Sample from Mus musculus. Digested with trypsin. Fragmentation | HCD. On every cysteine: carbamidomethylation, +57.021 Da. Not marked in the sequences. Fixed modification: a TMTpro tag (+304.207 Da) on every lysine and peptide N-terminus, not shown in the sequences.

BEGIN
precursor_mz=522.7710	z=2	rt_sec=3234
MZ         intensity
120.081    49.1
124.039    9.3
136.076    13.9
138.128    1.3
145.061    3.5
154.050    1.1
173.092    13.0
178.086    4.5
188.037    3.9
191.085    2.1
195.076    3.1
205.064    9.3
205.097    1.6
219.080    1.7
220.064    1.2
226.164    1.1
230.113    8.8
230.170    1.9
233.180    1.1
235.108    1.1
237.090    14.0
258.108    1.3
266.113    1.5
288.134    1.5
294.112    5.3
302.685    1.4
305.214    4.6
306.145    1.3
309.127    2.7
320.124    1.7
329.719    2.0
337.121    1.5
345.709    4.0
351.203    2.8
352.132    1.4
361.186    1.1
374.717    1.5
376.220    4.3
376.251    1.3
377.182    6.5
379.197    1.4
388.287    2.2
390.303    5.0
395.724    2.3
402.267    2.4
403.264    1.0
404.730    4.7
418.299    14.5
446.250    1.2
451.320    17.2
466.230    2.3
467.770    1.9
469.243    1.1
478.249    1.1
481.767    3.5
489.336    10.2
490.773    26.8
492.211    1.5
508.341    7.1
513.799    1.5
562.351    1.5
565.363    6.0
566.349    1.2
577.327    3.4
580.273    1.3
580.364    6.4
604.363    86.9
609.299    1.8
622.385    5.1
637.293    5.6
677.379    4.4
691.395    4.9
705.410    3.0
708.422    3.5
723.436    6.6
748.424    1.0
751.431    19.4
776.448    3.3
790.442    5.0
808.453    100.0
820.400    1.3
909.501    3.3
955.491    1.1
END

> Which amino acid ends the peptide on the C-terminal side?
It is alanine (A).

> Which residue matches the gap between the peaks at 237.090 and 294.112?
The spacing of 57.022 matches glycine (G), whose residue mass is 57.021.

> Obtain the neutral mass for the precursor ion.
With 1.00728 as the proton mass, (m/z − 1.00728) × 2 = 1043.527 Da.

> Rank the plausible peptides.
1) IADFGM[+15.9949]A	almost certain, 99%

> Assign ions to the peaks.
mz,ion
237.090,y2 +M[+15.9949]A
294.112,y3 +G
418.299,b1 +I
489.336,b2 +A
604.363,b3 +D
751.431,b4 +F
808.453,b5 +G
955.491,b6 +M[+15.9949]
173.092,y2-CH4SO
219.080,y2-H2O
230.113,y3-CH4SO
377.182,y4-CH4SO
492.211,y5-CH4SO
790.442,b5-H2O
390.303,a1
723.436,a4
490.773,precursor-CH4SO 2+
205.064,GM[+15.9949] internal
205.097,FG internal
320.124,DFG internal
352.132,FGM[+15.9949] internal
120.081,imm(F)
305.214,tag ion

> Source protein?
Serine/threonine-protein kinase BRSK1 (Brsk1, Q5RJI5), residues 172 to 178; number of other genes with the same peptide: 1.

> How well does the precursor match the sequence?
Computed m/z 522.7714, giving -0.7 ppm error.

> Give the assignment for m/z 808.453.
Assignment for m/z 808.453: b5, i.e. the first 5 residues (IADFG), charge 1+.